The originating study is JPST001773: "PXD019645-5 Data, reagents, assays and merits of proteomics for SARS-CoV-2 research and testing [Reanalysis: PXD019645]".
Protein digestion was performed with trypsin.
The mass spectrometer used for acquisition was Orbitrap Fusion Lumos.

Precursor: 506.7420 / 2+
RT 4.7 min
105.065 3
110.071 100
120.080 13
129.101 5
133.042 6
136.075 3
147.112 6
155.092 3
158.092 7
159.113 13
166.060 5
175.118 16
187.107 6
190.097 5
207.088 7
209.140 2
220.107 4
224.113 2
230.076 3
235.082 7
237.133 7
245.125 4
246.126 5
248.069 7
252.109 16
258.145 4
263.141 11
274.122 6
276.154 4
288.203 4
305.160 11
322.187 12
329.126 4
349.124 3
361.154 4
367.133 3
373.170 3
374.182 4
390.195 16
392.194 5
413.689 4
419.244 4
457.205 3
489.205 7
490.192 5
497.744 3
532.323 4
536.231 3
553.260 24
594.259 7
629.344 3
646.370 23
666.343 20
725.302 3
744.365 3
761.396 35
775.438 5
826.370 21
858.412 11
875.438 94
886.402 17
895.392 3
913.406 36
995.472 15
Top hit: VSC[+57.0215]LYNEK
Assignment confidence: 50%
Competing matches: VSC[+57.0215]IYNEK [50%]
These differ only by I and L, which have the same mass.
Neutral mass: 1011.469 Da
Marked peaks (first sequence): y1 (147.112); y2 (276.154); y3 (390.195); y4 (553.260); y5 (666.343); y6 (826.370); y6²⁺ (413.689); y7 (913.406); y7²⁺ (457.205); b2 (187.107); y1-H2O (129.101); y2-H2O (258.145); y3-NH3 (373.170); y4-NH3 (536.231); y7-H2O (895.392); b3-H2O (329.126); a2 (159.113); internal SC[+57.0215]L (361.154); imm(C(cam)) (133.042); imm(Y) (136.075)